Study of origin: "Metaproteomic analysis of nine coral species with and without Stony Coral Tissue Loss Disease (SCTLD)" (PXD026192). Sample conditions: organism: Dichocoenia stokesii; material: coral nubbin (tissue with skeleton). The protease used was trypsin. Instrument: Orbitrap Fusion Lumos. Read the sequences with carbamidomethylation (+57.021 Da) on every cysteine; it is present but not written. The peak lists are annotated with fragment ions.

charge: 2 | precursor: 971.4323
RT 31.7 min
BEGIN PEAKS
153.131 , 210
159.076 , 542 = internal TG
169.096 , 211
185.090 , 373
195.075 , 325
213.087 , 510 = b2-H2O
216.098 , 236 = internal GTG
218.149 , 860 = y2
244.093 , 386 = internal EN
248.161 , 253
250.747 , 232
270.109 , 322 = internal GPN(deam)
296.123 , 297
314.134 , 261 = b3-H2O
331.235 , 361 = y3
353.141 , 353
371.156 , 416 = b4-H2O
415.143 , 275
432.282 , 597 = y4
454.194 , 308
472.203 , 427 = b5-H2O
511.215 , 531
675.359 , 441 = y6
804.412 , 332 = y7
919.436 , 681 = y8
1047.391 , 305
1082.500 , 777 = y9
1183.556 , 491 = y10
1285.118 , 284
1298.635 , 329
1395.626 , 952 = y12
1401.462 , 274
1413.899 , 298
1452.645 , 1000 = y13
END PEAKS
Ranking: {"ETTGTGPN(deam)TYN(deam)ENETIAK": 0.95}
Modified residues: deamidation on N8 and deamidation on N11 | Chemical formula: C80H124N20O36 | Theoretical neutral mass: 1940.8487 Da | Intensity explained: 66% | Bond coverage: 10 of 17 | Residues whose order the peaks leave open: E1-T5, P7-N8, N13-E14, A17-K18